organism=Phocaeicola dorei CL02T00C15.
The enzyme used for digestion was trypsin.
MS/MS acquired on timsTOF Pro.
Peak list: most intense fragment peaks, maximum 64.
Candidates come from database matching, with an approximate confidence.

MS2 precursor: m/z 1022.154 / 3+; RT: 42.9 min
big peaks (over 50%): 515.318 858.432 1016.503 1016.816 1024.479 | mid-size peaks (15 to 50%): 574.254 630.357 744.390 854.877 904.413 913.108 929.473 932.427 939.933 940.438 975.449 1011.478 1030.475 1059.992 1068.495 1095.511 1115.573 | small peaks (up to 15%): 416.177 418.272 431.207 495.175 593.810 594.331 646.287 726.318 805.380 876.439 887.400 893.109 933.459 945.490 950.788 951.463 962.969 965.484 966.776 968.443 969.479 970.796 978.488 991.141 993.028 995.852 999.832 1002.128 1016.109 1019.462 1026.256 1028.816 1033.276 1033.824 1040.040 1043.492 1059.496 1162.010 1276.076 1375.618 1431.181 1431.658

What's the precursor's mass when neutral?
From (m/z − 1.00728) × 3 we get 3063.440 Da.

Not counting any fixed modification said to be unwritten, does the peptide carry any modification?
No modifications to list.

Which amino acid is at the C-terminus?
The residue is lysine (K).

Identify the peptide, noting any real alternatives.
SQAEMVGDNYDKIEQVAAVSANNDPTIGK [firm, 99%]

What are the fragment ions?
y4 (418.272), y5 (515.318), y7 (744.390), y8 (858.432), y9 (929.473), y10 (1016.503), y11 (1115.573), y12^2 (593.810), b4 (416.177), b6 (646.287), b13^2 (726.318), b15^2 (854.877), b16^2 (904.413), b17^2 (939.933), b18^2 (975.449), b20^2 (1068.495), b27^2 (1431.181), b20-H2O^2 (1059.496), b20-NH3^2 (1059.992), b21-NH3^2 (1095.511), b17^2+i (940.438)

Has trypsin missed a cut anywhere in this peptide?
1 missed: after K12.

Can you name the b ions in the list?
b4, b6, b13, b15, b16, b17, b18, b20 and b27.

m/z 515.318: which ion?
m/z: 515.318 | Ion: y5 | Description: the last 5 residues (PTIGK), charge 1+

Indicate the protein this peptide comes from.
Chaperonin GroEL (groL, A0AA95HUB2), residues 132 to 160; it is shared, with other genes numbering 1.